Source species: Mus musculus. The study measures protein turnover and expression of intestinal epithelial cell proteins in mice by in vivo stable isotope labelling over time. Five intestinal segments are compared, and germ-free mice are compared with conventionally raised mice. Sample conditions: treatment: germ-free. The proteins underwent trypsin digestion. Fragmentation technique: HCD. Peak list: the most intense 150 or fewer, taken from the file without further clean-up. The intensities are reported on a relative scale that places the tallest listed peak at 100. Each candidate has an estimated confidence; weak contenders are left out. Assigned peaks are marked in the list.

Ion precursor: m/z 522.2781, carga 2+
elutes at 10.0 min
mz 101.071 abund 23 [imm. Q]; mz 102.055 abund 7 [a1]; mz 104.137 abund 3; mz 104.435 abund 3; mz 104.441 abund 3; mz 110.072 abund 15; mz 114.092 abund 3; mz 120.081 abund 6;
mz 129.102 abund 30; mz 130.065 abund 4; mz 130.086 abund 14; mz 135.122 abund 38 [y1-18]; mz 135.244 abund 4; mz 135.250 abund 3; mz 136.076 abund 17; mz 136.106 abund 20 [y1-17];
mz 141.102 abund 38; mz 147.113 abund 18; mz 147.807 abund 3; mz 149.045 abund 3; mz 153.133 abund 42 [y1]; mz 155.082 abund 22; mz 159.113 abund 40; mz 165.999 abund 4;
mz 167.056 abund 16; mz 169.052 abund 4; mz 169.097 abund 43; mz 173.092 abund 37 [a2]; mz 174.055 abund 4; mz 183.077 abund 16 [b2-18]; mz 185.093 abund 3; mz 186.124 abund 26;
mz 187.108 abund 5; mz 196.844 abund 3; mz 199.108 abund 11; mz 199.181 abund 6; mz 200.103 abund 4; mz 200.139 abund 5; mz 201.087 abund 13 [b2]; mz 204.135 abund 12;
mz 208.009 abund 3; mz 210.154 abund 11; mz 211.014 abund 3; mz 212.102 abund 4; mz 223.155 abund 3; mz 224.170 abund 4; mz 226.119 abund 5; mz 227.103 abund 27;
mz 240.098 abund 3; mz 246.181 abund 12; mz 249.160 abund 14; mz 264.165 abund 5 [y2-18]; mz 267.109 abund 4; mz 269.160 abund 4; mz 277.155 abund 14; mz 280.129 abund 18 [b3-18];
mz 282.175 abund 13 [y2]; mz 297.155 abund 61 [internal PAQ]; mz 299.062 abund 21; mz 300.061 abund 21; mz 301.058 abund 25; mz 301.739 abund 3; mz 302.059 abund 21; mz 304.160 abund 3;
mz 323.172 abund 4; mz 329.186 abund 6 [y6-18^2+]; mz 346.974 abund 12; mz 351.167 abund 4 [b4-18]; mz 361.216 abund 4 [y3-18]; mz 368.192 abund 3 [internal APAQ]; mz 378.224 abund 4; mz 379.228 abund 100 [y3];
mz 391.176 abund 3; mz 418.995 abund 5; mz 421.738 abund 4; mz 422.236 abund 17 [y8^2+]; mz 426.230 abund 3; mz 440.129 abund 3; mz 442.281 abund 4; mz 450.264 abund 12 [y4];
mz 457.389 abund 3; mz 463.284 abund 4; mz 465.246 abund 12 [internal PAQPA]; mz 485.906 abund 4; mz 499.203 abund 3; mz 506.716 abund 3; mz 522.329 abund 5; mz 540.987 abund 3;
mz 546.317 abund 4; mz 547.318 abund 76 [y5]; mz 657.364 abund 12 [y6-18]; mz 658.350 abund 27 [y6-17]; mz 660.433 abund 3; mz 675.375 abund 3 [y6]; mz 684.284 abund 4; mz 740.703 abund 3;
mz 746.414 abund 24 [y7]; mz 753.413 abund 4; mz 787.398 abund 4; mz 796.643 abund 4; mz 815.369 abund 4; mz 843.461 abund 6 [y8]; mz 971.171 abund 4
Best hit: EAPAQPAPEK[+6.0201]
Confidence in the match: firm
Alternative assignments: none found
Modifications: a heavy SILAC label on K10 | Molecular formula: C39[13C]6H72N12O16 | Precursor mass error: +2.5 ppm | Backbone bonds with an ion: 8 of 9 | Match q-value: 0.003 | Neutral mass: 1042.542 Da | Residues whose order the peaks leave open: E1-A2